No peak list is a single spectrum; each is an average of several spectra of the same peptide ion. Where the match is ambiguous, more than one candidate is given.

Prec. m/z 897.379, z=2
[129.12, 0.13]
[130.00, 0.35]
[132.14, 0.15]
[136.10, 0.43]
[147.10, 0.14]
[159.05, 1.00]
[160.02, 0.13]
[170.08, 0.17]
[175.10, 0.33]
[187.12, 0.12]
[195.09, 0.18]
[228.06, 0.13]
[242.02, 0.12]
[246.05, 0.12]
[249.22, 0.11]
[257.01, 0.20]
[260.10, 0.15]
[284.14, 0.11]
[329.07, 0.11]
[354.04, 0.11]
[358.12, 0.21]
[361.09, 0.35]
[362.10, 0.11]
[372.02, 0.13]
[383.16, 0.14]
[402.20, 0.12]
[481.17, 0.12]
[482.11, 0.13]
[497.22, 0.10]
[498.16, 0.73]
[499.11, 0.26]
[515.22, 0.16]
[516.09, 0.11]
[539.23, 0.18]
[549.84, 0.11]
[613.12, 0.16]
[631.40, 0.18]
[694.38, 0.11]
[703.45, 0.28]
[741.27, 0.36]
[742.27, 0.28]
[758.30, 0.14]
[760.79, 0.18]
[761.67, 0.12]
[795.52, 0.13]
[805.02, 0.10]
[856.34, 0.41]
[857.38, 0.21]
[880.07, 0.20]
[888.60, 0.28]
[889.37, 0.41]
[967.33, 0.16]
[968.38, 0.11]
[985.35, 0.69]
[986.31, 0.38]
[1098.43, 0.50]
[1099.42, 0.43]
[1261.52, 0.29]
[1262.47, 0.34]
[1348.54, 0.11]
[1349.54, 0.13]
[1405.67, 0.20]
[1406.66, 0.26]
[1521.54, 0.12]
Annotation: 498.16 = y3, 985.35 = y7, 1098.43 = y8, 1099.42 = y8 iso1, 136.10 = immonium Y, 856.34 = y6, 986.31 = y7 iso1, 741.27 = y5, 361.09 = y2 or a3, 175.10 = y1, 1261.52 = y9, 888.60 = prec-H2O++, 703.45 = y11++, 499.11 = y3 iso1, 857.38 = y6 iso1, 1405.67 = y11, 631.40 = y9++, 760.79 = y12++, 515.22 = b5-H2O, 613.12 = y4, 967.33 = y7-H2O, 246.05 = a2, 481.17 = y3-NH3, 968.38 = y7-H2O iso1, 694.38 = y11-H2O++, 549.84 = y8++, 1348.54 = y10
Putative peptide: WSDGSYLEDQDHWR [confident]
PTMs: none; Formula: C79H104N22O27; Monoisotopic mass: 1792.7441 Da; Residues the ladder does not order: W1-S2, H12-W13

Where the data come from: In terms of species, the sample is from Zea mays. Fragment ions were generated by HCD. Fragment masses are of low resolution, good to about 0.5 m/z.